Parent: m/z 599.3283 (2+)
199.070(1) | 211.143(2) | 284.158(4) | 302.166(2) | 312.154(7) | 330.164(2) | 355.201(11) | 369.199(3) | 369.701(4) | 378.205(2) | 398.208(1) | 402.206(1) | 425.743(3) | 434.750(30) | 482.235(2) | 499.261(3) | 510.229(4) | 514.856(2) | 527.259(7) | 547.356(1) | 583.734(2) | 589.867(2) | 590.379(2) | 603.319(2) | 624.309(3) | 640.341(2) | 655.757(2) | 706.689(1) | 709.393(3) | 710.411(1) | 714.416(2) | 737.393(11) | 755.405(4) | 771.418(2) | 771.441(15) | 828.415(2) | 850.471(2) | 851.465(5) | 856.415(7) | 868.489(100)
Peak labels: 714.416 is y6 | 771.441 is y7 +G | 868.489 is y8 +P | 434.750 is y8++ | 330.164 is b3 +[Acetyl]-SSL | 856.415 is b8 | 850.471 is y8-H2O | 851.465 is y8-NH3 | 425.743 is y8-H2O++ | 199.070 is b2-H2O | 312.154 is b3-H2O | 302.166 is a3 | 211.143 is internal LP | 527.259 is internal PGSRE | 624.309 is internal PGSREP
Putative peptide: [Acetyl]-SSLPGSREPLL
Match confidence: very likely, 90%
Other candidates: none
Modifications: acetylation on the N-terminus; Formula: C52H88N14O18; Theoretical neutral mass: 1196.6401 Da; Explained intensity: 72%; Organism: Mus musculus; Residues whose order the peaks leave open: S1-L3, S6-E8, P9-L11

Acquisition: The sample was taken from Mus musculus. No digest: the peptides were measured without adding a protease. For these measurements the instrument was timsTOF HT.